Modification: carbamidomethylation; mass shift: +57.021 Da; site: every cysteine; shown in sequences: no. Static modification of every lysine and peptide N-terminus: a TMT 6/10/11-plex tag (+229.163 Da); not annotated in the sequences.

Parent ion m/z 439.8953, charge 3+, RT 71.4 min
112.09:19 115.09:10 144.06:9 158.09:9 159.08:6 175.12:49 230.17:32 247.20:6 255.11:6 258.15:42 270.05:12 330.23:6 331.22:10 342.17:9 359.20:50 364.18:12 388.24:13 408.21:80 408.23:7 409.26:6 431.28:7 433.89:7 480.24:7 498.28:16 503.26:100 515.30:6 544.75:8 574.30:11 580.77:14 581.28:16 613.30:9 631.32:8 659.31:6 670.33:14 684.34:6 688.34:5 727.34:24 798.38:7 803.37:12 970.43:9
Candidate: Q(+0.98)GSAGGAAAGGAGR - 50%
Precursor neutral mass: 1316.664 Da
Ion assignments: 112.09 imm R-NH3 | 158.09 y1-NH3 | 159.08 SA internal | 175.12 y1 | 230.17 whole tag | 331.22 a1 | 364.18 y10-NH3++ | 388.24 a2 | 408.21 y11++ | 433.89 prec-H2O+++ | 480.24 y13++ | 503.26 b3 | 574.30 b4 | 613.30 y8-NH3 | 631.32 b5 | 688.34 b6 | 727.34 y10-NH3 | 798.38 y11-NH3

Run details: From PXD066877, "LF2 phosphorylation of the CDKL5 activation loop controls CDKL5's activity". The sample originates from Chlamydomonas reinhardtii. Conditions of this sample: method: TMT 6-plex, Q Exactive Plus. For digestion, trypsin was used. Fragmentation by HCD.